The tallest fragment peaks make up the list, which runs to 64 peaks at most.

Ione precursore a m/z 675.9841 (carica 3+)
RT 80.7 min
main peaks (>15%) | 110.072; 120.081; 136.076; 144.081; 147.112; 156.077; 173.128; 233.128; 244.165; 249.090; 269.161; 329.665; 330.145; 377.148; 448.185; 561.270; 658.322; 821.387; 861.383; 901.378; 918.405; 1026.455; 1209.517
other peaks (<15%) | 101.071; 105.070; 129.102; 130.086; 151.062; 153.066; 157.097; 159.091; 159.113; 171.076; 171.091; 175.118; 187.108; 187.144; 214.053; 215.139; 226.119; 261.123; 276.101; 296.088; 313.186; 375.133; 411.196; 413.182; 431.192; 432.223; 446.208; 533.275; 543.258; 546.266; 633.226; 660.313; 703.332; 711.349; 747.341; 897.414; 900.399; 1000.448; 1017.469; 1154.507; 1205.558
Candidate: TM(+15.99)QALPYSTVGNSNNYLH 99%
Modified residues: oxidation on M2
Elemental formula: C87H132N24O30S
Theoretical neutral mass: 2024.9262 Da
Error: +2.1 ppm
Explained intensity: 63%
Protein match: Complement C3 (C3, P01024)
Location: 440-457
Species: Homo sapiens
Precursor neutral mass: 2024.930 Da
Fragment matches: 101.07 is Imm-Q, 110.07 is Imm-H, 129.10 is VG-CO internal, 136.08 is Imm-Y, 156.08 is y1, 157.10 is VG internal, 233.13 is PY-CO internal, 249.09 is b2, 261.12 is PY internal, 269.16 is y2, 276.10 is M(+15.99)Q internal, 313.19 is QAL internal, 377.15 is b3, 431.19 is y7++, 432.22 is y3, 448.19 is b4, 533.28 is a5, 543.26 is b5-H2O, 546.27 is y4, 561.27 is b5, 658.32 is b6, 660.31 is y5, 747.34 is y6, 821.39 is b7, 861.38 is y7, 900.40 is y8-H2O, 901.38 is y8-NH3, 918.41 is y8, 1000.45 is y9-NH3, 1017.47 is y9, 1205.56 is y11

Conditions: Sample organism: Homo sapiens. Recorded for this sample: extract: depleted plasma, basic reversed-phase peptide fraction; fraction: 8. MS/MS fragmentation: HCD.